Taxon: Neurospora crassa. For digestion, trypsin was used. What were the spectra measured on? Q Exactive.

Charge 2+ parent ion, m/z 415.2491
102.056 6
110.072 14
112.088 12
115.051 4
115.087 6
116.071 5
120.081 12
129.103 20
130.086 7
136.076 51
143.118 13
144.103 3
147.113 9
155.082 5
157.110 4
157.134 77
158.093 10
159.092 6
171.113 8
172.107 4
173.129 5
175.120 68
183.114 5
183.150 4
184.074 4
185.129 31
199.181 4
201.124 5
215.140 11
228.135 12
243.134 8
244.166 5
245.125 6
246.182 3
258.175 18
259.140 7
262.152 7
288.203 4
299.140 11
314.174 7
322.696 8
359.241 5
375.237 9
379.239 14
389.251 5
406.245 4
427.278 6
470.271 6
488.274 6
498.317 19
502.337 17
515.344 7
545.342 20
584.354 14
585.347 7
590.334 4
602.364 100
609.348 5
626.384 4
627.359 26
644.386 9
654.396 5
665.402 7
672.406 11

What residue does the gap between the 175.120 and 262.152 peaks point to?
The match is serine (S): gap 87.032, residue mass 87.032.

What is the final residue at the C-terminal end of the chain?
R (arginine).

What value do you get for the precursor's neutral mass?
That works out to 828.484 Da: (m/z − 1.00728) × 2.

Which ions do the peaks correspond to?
112.088,imm. R-17
115.051,b2
157.110,y1-18
158.093,y1-17
175.120,y1
228.135,b3
245.125,y2-17
262.152,y2
375.237,y3
406.245,p-18^2
545.342,y5
584.354,y6-18
602.364,y6

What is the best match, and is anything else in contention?
GGIGGLLSR (prob. 0.99)